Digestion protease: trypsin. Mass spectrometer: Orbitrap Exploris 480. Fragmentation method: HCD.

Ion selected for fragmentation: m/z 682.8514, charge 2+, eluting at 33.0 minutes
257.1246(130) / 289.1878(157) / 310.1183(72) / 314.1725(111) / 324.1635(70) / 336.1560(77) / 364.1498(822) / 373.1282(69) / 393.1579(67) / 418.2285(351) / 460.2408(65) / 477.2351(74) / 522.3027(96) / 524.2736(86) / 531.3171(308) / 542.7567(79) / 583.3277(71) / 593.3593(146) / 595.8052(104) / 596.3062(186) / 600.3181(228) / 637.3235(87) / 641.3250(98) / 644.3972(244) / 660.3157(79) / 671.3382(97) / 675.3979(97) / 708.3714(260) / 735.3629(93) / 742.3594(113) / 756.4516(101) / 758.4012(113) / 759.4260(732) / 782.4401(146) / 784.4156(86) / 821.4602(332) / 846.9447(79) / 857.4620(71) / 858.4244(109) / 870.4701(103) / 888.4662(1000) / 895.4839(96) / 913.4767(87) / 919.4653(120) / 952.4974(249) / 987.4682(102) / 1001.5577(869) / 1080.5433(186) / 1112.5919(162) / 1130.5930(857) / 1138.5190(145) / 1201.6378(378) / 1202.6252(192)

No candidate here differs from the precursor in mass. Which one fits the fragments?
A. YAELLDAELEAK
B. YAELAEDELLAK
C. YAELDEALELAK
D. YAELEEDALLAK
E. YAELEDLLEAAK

YAELEDLLEAAK, labeled E. The counts of b and y ions that match are 6 for A, 6 for B, 7 for C, 7 for D and 11 for E.

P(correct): 99%
Peak annotations:
mz,ion
289.1878,y3
418.2285,y4
531.3171,y5
644.3972,y6
759.4260,y7
888.4662,y8
1001.5577,y9
1130.5930,y10
1201.6378,y11
364.1498,b3
477.2351,b4
870.4701,y8-H2O
1112.5919,y10-H2O
336.1560,a3
314.1725,int. AEL